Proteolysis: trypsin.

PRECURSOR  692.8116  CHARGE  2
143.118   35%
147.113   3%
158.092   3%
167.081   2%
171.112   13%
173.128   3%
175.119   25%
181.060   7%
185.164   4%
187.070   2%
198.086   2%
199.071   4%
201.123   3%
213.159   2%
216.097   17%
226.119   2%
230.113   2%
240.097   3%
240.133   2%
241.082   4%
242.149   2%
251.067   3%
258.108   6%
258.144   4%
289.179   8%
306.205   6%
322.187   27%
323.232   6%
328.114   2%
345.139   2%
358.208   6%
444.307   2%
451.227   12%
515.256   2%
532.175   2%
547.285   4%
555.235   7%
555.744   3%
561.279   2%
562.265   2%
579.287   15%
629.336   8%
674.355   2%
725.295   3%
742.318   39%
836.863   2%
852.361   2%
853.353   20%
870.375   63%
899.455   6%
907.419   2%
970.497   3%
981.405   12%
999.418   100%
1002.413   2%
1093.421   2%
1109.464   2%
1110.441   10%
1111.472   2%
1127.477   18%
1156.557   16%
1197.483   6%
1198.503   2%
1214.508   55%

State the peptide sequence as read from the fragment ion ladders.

The precursor at m/z 692.8116 with charge 2+ has a neutral mass of 1383.609 Da.

y series, C-terminal end first, starting from the mass of water plus a proton (19.018):
y1 175.119: +156.101 = R
y2 322.187: +147.068 = F
y3 451.227: +129.040 = E
y4 579.287: +128.060 = Q
y5 742.318: +163.031 = M(+31.99)
y6 870.375: +128.057 = Q
y7 999.418: +129.043 = E
y8 1127.477: +128.059 = Q
y9 1214.508: +87.031 = S
From the last y ion up to MH+: 170.11 = a mass that would fit A + V, or G + L/I

b series, N-terminal residue first, counted from a proton (1.007):
b2 171.112: +170.105 = a mass that would fit A + V, or G + L/I
b3 258.144: +87.032 = S

From these steps alone: <gap 170.105>SQEQM(diox)QEFR.

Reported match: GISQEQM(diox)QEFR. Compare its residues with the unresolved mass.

The gap of 170.105 is GI, calculated 170.106.
The whole peptide comes to 1383.609 Da, against 1383.609 measured.

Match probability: 90%
Assigned peaks: 143.118 [a2], 158.092 [y1-NH3], 171.112 [b2], 173.128 [int IS-CO], 175.119 [y1], 198.086 [int SQ-H2O], 201.123 [int IS], 216.097 [int SQ], 230.113 [int QE-CO], 240.097 [int QE-H2O], 240.133 [b3-H2O], 258.108 [int QE], 258.144 [b3], 322.187 [y2], 345.139 [int SQE], 451.227 [y3], 555.235 [y8-H2O 2+], 561.279 [y4-H2O], 562.265 [y4-NH3], 579.287 [y4], 725.295 [y5-NH3], 742.318 [y5], 852.361 [y6-H2O], 853.353 [y6-NH3], 870.375 [y6], 981.405 [y7-H2O], 999.418 [y7], 1109.464 [y8-H2O], 1110.441 [y8-NH3], 1127.477 [y8], 1197.483 [y9-NH3], 1214.508 [y9]